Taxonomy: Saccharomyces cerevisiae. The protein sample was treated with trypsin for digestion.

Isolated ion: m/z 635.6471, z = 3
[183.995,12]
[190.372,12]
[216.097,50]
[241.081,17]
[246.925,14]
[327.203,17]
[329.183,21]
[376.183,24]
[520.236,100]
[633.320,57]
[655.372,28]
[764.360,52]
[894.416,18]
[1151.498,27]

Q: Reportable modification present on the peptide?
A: Modifications to report: none.

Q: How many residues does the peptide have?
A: 17 residues in total.

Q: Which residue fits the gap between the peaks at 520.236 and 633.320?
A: Observed difference: 113.084. Matching residue: leucine or isoleucine (L/I). Residue mass: 113.084.

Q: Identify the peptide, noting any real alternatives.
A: TNIVNLVEEEMLGSNDK (almost certain)

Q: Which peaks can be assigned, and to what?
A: 216.097 b2, 327.203 NIV internal, 329.183 b3, 376.183 y3, 520.236 y5, 633.320 y6, 655.372 b6, 764.360 y7, 1151.498 y10

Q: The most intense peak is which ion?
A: m/z 520.236 = y5; the last 5 residues (GSNDK), charge 1+.

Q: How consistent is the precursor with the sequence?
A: m/z (calc) = 635.6472; error = -0.1 ppm.

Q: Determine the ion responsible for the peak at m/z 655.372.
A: For m/z 655.372, the assignment is b6: the first 6 residues (TNIVNL), charge 1+.

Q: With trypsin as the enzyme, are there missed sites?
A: Zero missed sites.